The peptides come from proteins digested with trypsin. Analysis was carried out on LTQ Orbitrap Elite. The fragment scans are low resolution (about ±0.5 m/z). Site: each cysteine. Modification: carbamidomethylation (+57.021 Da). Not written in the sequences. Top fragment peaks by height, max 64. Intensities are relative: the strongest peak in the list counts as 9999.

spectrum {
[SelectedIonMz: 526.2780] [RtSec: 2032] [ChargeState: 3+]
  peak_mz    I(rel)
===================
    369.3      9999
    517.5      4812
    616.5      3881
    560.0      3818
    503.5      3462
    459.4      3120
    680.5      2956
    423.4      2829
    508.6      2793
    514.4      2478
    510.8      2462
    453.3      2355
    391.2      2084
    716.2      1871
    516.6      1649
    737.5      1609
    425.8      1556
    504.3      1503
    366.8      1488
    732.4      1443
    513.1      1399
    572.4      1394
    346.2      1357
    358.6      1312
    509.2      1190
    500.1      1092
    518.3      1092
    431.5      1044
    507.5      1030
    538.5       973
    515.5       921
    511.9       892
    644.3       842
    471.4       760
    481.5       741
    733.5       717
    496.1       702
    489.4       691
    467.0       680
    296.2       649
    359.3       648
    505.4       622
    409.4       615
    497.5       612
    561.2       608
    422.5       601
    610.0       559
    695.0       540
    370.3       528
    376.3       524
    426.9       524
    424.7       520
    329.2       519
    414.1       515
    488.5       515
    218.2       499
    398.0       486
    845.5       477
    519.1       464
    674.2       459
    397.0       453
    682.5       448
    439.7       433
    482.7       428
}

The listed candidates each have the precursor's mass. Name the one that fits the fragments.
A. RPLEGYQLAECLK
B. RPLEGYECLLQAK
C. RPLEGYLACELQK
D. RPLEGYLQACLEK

B.

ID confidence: very high
Peaks accounted for:
| m/z | ion |
|---|---|
| 218.2 | y2 |
| 346.2 | y3 |
| 358.6 | b6^2 |
| 366.8 | y6^2 |
| 423.4 | b7^2 |
| 431.5 | y7^2 |
| 459.4 | y4 |
| 503.5 | b8^2 |
| 513.1 | y8^2 |
| 560.0 | b9^2 |
| 572.4 | y5 |
| 616.5 | b10^2 |
| 680.5 | b11^2 |
| 716.2 | b12^2 or b6 |
| 732.4 | y6 |
| 733.5 | y6 13C |
| 845.5 | b7 |